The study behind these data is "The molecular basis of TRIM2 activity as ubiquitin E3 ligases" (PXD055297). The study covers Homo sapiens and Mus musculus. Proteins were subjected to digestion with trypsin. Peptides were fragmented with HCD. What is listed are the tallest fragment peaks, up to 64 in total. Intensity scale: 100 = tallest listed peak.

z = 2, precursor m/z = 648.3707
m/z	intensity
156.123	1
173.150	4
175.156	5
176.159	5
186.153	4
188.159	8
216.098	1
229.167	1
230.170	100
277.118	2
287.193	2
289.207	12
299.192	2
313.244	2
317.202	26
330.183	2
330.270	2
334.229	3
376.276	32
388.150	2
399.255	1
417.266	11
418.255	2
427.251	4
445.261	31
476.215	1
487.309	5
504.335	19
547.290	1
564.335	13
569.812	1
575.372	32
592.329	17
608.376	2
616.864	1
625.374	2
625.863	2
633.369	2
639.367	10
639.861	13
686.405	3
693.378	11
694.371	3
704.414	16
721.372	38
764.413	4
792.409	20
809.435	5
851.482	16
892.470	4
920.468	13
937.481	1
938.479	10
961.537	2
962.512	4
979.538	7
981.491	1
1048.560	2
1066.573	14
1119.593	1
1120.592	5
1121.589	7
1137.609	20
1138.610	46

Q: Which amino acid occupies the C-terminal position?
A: The residue is lysine (K).

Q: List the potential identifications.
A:
  [TMT6plex]-SQFEAQK[TMT6plex]	0.99

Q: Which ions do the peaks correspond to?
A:
230.170 intact tag
277.118 int(FE)
289.207 a1
317.202 b1
376.276 y1
417.266 a2
427.251 b2-H2O
445.261 b2
476.215 int(QFEA)
487.309 y2-NH3
504.335 y2
564.335 a3
575.372 y3
592.329 b3
639.367 p-H2O++
639.861 p-NH3++
686.405 y4-H2O
693.378 a4
704.414 y4
721.372 b4
764.413 a5
792.409 b5
851.482 y5
892.470 a6
920.468 b6
961.537 y6-H2O
962.512 y6-NH3
979.538 y6

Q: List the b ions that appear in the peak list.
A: b1, b2, b3, b4, b5 and b6.

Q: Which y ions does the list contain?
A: y1, y2, y3, y4, y5 and y6.